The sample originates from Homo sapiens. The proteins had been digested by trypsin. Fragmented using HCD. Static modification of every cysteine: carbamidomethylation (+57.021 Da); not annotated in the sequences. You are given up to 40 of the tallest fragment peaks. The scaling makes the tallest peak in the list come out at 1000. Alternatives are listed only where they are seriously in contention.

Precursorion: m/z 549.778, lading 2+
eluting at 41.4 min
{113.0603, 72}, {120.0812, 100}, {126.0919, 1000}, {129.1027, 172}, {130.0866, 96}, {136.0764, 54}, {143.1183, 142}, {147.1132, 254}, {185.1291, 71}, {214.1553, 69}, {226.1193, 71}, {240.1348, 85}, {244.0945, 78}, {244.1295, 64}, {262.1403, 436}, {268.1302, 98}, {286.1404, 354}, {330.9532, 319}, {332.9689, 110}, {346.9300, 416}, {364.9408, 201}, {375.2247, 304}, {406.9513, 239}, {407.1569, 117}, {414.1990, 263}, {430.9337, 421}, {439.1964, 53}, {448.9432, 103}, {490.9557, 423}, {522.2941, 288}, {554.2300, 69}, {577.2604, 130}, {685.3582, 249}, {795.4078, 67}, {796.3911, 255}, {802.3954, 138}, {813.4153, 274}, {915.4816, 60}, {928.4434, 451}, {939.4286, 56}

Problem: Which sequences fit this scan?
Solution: (+42.01)-KDQYFLDK
Match confidence: secure, 99%
Not ruled out: none in contention

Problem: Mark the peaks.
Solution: y7 928.44, y2 262.14, b2 286.14, y3 375.22, y4 522.29, y6 813.42, b3 414.20, y6-NH3 796.39, y1 147.11, y5 685.36, y1-H2O 129.10, a1 143.12, b4 577.26, internal DQY 407.16, imm F 120.08, b2-H2O 268.13, y1-NH3 130.09, internal DQ 244.09, internal DQYF 554.23, y6-H2O 795.41, y2-H2O 244.13, imm Y 136.08, internal QYF 439.20

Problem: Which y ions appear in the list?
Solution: y1, y2, y3, y4, y5, y6 and y7.

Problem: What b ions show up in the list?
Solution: b2, b3 and b4.

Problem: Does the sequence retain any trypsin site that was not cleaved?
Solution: 1: after K1.

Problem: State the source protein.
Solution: Structural maintenance of chromosomes protein 3 (SMC3, Q9UQE7), residues 106 to 113.